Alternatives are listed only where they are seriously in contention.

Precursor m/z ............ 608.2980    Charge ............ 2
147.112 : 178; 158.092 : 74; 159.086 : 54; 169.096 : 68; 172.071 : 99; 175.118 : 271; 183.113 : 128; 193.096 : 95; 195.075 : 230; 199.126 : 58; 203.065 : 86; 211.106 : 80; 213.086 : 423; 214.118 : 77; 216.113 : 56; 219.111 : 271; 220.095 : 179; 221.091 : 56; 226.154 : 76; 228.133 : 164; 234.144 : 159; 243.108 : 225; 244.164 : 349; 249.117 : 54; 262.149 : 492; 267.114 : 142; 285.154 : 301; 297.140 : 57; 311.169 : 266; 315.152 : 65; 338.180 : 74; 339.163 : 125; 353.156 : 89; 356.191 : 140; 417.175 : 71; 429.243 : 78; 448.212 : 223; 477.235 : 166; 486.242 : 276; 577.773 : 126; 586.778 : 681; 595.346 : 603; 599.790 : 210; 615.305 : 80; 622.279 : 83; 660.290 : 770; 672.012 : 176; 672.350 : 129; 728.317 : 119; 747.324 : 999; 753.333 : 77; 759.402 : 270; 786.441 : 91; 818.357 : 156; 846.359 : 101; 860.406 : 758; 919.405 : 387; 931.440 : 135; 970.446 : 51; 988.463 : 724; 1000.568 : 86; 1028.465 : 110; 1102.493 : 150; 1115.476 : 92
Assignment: INGALSPDADSR (0.90)
Modified residues: none
Chemical formula: C49H82N16O20
Calculated monoisotopic mass: 1214.5891 Da
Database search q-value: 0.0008
Residues whose order the peaks leave open: I1-N2, P7-D8, A9-D10
Fragment assignments:
175.118: y1
262.149: y2
448.212: y4
660.290: y6
747.324: y7
860.406: y8
931.440: y9
988.463: y10
228.133: b2
285.154: b3
356.191: b4
158.092: y1-NH3
970.446: y10-H2O
211.106: b2-NH3
338.180: b4-H2O
339.163: b4-NH3
599.790: precursor-NH3 2+
172.071: internal-NG
203.065: internal-DS
213.086: internal-PD
243.108: internal-NGA

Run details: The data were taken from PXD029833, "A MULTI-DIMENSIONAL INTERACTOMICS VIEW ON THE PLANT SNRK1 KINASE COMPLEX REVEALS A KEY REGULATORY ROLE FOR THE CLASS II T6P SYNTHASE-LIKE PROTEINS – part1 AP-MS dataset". The sample originates from Arabidopsis thaliana. Proteins were digested with trypsin.